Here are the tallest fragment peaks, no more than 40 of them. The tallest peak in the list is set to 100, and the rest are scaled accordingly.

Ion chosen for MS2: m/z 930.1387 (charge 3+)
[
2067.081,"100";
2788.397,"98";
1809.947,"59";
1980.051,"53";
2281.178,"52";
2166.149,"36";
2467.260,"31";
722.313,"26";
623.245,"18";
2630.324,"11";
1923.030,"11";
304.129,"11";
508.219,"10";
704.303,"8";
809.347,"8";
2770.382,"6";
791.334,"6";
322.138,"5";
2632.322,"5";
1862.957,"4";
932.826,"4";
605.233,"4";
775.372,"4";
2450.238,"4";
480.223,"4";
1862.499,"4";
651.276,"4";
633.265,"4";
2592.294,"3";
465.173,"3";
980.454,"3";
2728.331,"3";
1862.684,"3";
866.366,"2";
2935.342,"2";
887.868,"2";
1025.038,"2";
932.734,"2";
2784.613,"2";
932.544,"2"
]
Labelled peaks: 2067.08 -> y19; 2788.40 -> parent; 1809.95 -> y16; 1980.05 -> y18; 2281.18 -> y21; 2166.15 -> y20; 2467.26 -> y22; 722.31 -> b6; 623.25 -> b5; 2630.32 -> y23; 1923.03 -> y17; 304.13 -> b3-H2O; 508.22 -> b4; 704.30 -> b6-H2O; 809.35 -> b7; 791.33 -> b7-H2O; 322.14 -> b3; 605.23 -> b5-H2O; 775.37 -> y6; 2450.24 -> y22-NH3; 480.22 -> a4; 465.17 -> internal YWD; 866.37 -> b8; 1025.04 -> y19-H2O^2
Best match: ASYWDVSGLPLLSSSHVTLGEWVER
Match confidence: 90%
Modifications: none; Monoisotopic mass: 2787.3868 Da; Error: +2.7 ppm; Share of listed intensity explained: 91%; Bonds covered: 9 of 24; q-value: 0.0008; Source protein: Midasin (Mdn1, A2ANY6); Position in protein: 3072-3096; Taxon: Mus musculus; Neutral mass: 2787.394 Da; Order not shown by the fragments: A1-S2, P10-L19, G20-R25

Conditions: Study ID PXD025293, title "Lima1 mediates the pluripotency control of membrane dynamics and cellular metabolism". Derived from Mus musculus. Recorded for this sample: treatment: proximity-dependent biotinylation of Lima1 interactors; extract: anti-biotin antibody enrichment of biotinylated peptides. The protease used was trypsin. The instrument was timsTOF Pro. The peak lists were processed by MaxQuant, which moves fragments of known charge to their 1+ m/z.